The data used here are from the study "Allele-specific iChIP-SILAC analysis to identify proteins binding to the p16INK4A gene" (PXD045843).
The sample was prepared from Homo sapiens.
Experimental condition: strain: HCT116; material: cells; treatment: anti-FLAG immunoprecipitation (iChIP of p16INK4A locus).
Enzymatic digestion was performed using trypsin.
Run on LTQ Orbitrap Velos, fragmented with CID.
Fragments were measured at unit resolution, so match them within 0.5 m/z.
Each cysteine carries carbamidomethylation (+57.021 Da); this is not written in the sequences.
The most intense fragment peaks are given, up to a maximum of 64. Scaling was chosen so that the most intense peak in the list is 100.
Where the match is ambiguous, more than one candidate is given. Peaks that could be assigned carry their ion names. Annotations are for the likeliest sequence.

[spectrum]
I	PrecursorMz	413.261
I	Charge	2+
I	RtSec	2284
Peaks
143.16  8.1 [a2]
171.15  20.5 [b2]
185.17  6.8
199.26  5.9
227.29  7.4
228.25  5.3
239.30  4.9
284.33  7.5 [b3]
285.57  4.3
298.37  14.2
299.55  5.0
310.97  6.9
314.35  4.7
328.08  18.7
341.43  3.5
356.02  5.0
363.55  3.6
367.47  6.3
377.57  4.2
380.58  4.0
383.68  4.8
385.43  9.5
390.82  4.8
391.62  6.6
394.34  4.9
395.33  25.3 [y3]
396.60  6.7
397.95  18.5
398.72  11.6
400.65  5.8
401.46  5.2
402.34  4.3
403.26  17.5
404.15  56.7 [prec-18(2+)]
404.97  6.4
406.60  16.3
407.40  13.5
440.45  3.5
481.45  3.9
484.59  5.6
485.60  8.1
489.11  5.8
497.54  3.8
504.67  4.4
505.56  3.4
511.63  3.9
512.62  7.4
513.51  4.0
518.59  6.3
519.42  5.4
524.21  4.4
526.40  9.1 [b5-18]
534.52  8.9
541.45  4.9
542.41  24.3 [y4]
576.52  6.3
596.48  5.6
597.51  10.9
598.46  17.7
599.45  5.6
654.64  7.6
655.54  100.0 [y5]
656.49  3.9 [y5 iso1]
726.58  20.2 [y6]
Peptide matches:
1) VAIFIEK(+6): probable, 95%
Formula: C34[13C]6H66N8O10
Explained intensity: 42%
Bonds covered: 4 of 6
Protein match: Protein RCC2 (RCC2, Q9P258)
Protein positions: 312-318
Protein's organism: Homo sapiens
Observed mass: 824.507 Da
Order not fixed by the main ion series: I5-K7